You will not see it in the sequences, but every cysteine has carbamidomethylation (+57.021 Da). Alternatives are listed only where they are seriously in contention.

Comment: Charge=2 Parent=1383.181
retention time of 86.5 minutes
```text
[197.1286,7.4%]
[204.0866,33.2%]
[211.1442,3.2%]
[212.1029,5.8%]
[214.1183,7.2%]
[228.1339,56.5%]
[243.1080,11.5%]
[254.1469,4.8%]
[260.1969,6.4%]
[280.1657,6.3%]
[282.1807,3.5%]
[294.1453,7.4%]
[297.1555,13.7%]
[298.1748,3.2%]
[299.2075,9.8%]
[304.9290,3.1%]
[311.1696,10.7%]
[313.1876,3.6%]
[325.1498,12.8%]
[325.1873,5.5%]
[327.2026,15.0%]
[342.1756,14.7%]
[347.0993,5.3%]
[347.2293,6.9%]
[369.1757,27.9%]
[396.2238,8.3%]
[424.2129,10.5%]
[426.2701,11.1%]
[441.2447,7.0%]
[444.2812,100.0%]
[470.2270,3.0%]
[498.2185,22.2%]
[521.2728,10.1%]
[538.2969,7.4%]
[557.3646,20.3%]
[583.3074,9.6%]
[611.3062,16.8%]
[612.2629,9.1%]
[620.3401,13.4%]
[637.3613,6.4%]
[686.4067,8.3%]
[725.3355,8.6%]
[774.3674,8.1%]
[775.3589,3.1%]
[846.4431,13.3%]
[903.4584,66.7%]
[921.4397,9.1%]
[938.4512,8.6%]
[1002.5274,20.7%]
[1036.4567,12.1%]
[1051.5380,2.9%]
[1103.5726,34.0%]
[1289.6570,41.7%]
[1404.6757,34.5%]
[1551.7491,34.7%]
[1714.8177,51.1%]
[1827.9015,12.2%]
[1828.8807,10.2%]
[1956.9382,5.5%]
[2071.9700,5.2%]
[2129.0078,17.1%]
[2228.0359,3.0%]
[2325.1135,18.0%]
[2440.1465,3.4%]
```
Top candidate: GAVVNPVGDEIYFDWTVGCELPSLK (almost certain)
Chemical formula: C126H189N29O39S; Intensity explained: 81%; Bond coverage: 21 of 24; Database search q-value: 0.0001; From protein: Uncharacterized protein (DPMN_141142, A0A9D4JJM3); Location: 50-74; Neutral mass: 2764.347 Da; Order not shown by the fragments: G1-V3, L24-K25
Peak annotations:
197.1286: internal PV
211.1442: internal LP
212.1029: internal NP
214.1183: internal VN
228.1339: b3
260.1969: y2
280.1657: internal LPS-H2O
298.1748: internal LPS
299.2075: a4
311.1696: internal VNP
313.1876: internal VVN
327.2026: b4
347.0993: internal GCE
347.2293: y3
369.1757: internal PVGD
424.2129: b5-NH3
426.2701: y4-H2O
441.2447: b5
444.2812: y4
498.2185: internal PVGDE
521.2728: b6-NH3
538.2969: b6
557.3646: y5
611.3062: internal PVGDEI
620.3401: b7-NH3
637.3613: b7
686.4067: y6
846.4431: y7
903.4584: y8
921.4397: b10-NH3
938.4512: b10
1002.5274: y9
1051.5380: b11
1103.5726: y10
1289.6570: y11
1404.6757: y12
1551.7491: y13
1714.8177: y14
1827.9015: y15
1956.9382: y16
2071.9700: y17
2129.0078: y18
2228.0359: y19
2325.1135: y20

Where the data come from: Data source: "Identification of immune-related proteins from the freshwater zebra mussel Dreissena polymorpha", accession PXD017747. The sample was obtained from Dreissena polymorpha. Peptides were generated by digestion with trypsin. Data were collected on Q Exactive HF.